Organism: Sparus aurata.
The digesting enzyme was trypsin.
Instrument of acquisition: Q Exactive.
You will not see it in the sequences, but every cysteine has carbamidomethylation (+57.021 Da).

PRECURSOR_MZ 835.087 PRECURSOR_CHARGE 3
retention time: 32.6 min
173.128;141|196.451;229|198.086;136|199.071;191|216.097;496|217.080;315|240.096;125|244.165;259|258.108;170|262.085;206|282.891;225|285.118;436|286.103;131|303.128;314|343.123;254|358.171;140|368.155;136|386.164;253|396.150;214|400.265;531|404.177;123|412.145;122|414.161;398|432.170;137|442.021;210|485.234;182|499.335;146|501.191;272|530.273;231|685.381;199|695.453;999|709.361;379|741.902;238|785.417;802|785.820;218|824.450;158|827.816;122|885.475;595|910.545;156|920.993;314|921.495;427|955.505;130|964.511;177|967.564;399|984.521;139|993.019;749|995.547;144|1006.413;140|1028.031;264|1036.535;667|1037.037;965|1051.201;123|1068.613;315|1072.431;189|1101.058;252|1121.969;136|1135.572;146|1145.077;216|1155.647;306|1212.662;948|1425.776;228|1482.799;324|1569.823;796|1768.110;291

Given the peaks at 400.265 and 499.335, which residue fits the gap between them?
A gap of 99.070 fits valine (V), residue mass 99.068.

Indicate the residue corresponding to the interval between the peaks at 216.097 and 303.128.
Delta = 87.031; match: serine (S) (residue mass 87.032).

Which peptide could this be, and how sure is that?
SGASESGSATVSGGGVGSTGSQPVVRPK
Match probability: 99%

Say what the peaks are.
198.086 -> b3-H2O, 199.071 -> internal SE-H2O, 216.097 -> b3, 217.080 -> internal SE, 244.165 -> y2, 285.118 -> b4-H2O, 303.128 -> b4, 400.265 -> y3, 404.177 -> a5, 414.161 -> b5-H2O, 432.170 -> b5, 499.335 -> y4, 501.191 -> b6-H2O, 695.453 -> y6, 741.902 -> y16²⁺, 785.417 -> y17²⁺, 885.475 -> y19²⁺, 910.545 -> y8, 920.993 -> y20²⁺, 921.495 -> y20²⁺ 13C, 955.505 -> y21-H2O²⁺, 964.511 -> y21²⁺, 967.564 -> y9, 993.019 -> y22²⁺, 1028.031 -> y23-NH3²⁺, 1036.535 -> y23²⁺, 1037.037 -> y23²⁺ 13C, 1068.613 -> y10, 1101.058 -> y24²⁺, 1135.572 -> y25-H2O²⁺, 1155.647 -> y11, 1212.662 -> y12, 1425.776 -> y15, 1482.799 -> y16, 1569.823 -> y17

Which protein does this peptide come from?
(E3-independent) E2 ubiquitin-conjugating enzyme (UBE2O, A0A671TDN8), residues 1300 to 1327.